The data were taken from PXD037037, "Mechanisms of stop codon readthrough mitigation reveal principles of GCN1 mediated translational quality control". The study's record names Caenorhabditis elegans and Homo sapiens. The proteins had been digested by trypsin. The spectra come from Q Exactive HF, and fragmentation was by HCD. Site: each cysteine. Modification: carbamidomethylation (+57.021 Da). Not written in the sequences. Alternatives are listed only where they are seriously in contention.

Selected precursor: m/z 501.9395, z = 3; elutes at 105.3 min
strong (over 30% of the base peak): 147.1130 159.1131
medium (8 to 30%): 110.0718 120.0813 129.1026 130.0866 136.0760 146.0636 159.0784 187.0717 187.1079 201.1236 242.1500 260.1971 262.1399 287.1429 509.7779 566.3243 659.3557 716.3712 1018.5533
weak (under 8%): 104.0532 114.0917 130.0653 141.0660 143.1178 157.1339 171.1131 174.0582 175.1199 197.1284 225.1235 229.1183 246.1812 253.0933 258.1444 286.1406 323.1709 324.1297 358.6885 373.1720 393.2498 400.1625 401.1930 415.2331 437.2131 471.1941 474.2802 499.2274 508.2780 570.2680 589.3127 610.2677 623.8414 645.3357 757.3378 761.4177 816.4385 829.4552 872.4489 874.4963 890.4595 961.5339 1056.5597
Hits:
1) SVADLGSLTRLEDK	secure
PTMs: none
Molecular formula: C63H110N18O24
Calculated monoisotopic mass: 1502.7940 Da
Error: +1.7 ppm
Matched intensity: 56%
Bonds covered: 9 of 13
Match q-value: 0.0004
Protein match: Paramyosin (unc-15, P10567)
Location: 28-41
Precursor neutral mass: 1502.797 Da
Peptide ends: one end was not made by the enzyme
Order not shown by the fragments: S1-V2, T9-E12
Ions assigned: 159.1131 is a2 | 147.1130 is y1 | 187.1079 is b2 | 129.1026 is y1-H2O | 130.0866 is y1-NH3 | 1018.5533 is y9 | 201.1236 is internal SL | 262.1399 is y2 | 566.3243 is y10²⁺ | 187.0717 is internal AD | 159.0784 is internal AD-CO | 509.7779 is y9²⁺ | 659.3557 is y12²⁺ | 623.8414 is y11²⁺ | 761.4177 is y6 | 961.5339 is y8 | 874.4963 is y7 | 258.1444 is b3 | 143.1178 is internal VA-CO | 171.1131 is internal VA | 229.1183 is internal DL | 373.1720 is b4 | 286.1406 is internal VAD